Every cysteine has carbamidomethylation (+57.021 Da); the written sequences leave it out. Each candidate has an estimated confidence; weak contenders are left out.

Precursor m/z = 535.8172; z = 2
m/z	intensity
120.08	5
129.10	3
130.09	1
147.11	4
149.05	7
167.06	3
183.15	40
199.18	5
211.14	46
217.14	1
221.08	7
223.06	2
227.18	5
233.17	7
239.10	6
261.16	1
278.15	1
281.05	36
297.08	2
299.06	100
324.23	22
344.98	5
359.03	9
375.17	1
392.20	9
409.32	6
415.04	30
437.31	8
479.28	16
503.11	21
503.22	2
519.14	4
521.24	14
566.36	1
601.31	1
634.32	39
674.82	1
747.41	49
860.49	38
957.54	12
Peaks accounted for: y(1)+ +K = 147.11 | y(2)+ +M = 278.15 | y(3)+ +N = 392.20 | y(4)+ +E = 521.24 | y(5)+ +I = 634.32 | y(6)+ +L = 747.41 | y(7)+ +L = 860.49 | y(8)+ +P = 957.54 | y(8)++ = 479.28 | b(2)+ +LP = 211.14 | b(3)+ +L = 324.23 | b(4)+ +L = 437.31 | y(1)-H2O+ = 129.10 | y(1)-NH3+ = 130.09 | y(3)-NH3+ = 375.17 | y(4)-H2O+ = 503.22 | a(2)+ = 183.15 | a(4)+ = 409.32 | internal LL-CO = 199.18 | internal LL = 227.18
Sequences that fit:
1) LPLLIENMK (confident, 99%)
Calculated mass: 1069.6206 Da | Precursor mass error: -0.7 ppm | Bonds covered: 8 of 8 | Source protein: Anterior gradient protein 3 (AGR3, Q8TD06) | Location: 148-156 | Neutral mass: 1069.620 Da

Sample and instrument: The origin of the sample is Homo sapiens. The spectra were recorded with HCD fragmentation.